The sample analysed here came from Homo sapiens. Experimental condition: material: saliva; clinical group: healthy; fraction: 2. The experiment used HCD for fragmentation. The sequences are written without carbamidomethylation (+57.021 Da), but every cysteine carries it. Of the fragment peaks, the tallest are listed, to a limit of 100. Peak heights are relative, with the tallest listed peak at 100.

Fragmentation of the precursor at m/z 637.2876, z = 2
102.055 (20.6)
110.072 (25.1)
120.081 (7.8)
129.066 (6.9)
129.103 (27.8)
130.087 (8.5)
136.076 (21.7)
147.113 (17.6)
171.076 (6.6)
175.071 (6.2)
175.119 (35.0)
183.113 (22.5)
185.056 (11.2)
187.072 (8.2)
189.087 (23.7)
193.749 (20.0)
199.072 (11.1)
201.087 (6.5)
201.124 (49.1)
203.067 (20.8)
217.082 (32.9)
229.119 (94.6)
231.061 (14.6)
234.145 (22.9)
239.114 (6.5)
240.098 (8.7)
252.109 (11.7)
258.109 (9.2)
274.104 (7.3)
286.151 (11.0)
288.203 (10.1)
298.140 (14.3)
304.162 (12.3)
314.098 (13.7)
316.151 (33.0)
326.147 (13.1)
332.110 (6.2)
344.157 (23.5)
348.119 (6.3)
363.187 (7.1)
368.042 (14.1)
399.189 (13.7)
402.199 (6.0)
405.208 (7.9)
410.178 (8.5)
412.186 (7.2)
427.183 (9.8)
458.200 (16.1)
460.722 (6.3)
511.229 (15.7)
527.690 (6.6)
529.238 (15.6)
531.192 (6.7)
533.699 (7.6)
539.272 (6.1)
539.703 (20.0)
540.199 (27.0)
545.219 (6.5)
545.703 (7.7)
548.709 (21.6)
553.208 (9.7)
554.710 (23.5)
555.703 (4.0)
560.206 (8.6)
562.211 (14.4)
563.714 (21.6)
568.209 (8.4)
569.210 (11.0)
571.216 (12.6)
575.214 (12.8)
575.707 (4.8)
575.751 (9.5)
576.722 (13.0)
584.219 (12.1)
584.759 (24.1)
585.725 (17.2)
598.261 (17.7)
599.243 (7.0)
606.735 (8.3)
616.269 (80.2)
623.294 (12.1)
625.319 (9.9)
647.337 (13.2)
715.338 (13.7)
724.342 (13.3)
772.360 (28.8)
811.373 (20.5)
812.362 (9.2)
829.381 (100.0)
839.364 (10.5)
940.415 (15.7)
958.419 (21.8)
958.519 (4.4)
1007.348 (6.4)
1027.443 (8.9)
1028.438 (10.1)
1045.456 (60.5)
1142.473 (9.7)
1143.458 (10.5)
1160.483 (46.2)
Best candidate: IDSEGGVSANHTS (0.99)
Error: +1.9 ppm
Neutral mass: 1272.561 Da
Order not fixed by the main ion series: H11-S13
Fragment matches: 829.381 (y9); 229.119 (b2); 616.269 (y6); 1045.456 (y11); 201.124 (a2); 1160.483 (y12); 316.151 (b3); 217.082 (SE internal); 772.360 (y8); 110.072 (imm H); 189.087 (y2-H2O); 344.157 (y3); 958.419 (y10); 203.067 (DS internal); 102.055 (imm E); 811.373 (y9-H2O); 598.261 (y6-H2O); 458.200 (y4); 940.415 (y10-H2O); 511.229 (y5-H2O); 529.238 (y5); 298.140 (b3-H2O); 715.338 (y7); 314.098 (DSE-H2O internal); 326.147 (y3-H2O); 252.109 (NH internal); 185.056 (DS-H2O internal); 199.072 (SE-H2O internal); 1143.458 (y12-NH3); 1028.438 (y11-NH3); 427.183 (b4-H2O); 1142.473 (y12-H2O); 812.362 (y9-NH3); 1027.443 (y11-H2O); 410.178 (SANH internal); 187.072 (EG internal); 274.104 (SEG internal); 599.243 (y6-NH3); 239.114 (HT internal); 332.110 (DSE internal); 175.071 (DS-CO internal)